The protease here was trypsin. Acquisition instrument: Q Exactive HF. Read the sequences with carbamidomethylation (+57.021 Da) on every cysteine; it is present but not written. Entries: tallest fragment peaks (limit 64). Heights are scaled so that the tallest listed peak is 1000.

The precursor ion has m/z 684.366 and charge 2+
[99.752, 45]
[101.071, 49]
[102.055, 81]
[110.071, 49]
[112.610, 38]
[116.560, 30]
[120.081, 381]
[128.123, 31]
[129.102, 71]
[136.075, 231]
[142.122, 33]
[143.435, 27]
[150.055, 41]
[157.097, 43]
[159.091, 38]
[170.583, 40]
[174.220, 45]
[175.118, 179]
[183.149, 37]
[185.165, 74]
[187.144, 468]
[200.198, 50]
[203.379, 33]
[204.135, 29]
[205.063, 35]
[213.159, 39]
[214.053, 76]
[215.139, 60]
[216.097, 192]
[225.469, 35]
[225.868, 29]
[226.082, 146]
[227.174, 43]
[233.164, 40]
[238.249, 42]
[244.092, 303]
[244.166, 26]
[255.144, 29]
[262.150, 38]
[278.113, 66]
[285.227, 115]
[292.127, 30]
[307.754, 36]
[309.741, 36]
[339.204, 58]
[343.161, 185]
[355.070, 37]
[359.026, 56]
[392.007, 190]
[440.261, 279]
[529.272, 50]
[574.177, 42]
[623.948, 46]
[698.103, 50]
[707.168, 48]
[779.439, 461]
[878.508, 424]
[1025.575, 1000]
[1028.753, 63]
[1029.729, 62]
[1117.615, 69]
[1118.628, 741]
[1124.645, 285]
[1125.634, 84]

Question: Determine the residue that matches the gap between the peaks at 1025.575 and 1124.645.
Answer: Gap: 99.070 | Match: valine (V) | Residue mass: 99.068

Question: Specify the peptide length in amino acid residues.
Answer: 11 amino acid residues.

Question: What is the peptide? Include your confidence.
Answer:
1. NEVFVYQILSR (almost certain)

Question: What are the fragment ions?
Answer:
imm(Q): 101.071
imm(E): 102.055
imm(F): 120.081
imm(Y): 136.075
y(1): 175.118
a(2): 216.097
b(2)-H2O: 226.082
int IL: 227.174
b(2): 244.092
y(2): 262.150
int YQ: 292.127
b(3): 343.161
y(6): 779.439
y(7): 878.508
y(8): 1025.575
y(9): 1124.645

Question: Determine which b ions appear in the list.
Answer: b2 and b3.